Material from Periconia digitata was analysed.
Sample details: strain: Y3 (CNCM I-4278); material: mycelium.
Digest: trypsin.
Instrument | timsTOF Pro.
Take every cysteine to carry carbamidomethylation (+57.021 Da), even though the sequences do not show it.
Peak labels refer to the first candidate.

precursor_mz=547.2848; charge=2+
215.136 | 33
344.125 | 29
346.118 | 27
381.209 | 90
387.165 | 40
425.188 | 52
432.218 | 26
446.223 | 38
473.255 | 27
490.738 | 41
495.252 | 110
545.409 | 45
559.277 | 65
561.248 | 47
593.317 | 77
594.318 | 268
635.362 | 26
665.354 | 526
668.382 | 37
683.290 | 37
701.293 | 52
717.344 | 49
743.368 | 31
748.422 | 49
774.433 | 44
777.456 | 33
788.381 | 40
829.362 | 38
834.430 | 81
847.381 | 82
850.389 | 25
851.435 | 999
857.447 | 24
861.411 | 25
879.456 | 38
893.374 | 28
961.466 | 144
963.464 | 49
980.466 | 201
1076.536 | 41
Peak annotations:
ion	m/z
y3	381.209
y4	495.252
y5	594.318
y6	665.354
y7	851.435
y8	980.466
y8(2+)	490.738
a2	215.136
int. EWA	387.165
Rank 1: LEWAVNSFK (99%)
Modified residues: none
Formula: C52H76N12O14
Theoretical neutral mass: 1092.5604 Da
Intensity explained: 62%
Backbone bonds with an ion: 6 of 8
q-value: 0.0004
Protein match: 5-methyltetrahydropteroyltriglutamate--homocysteine S-methyltransferase (PDIGIT_LOCUS11456, A0A9W4XNT2)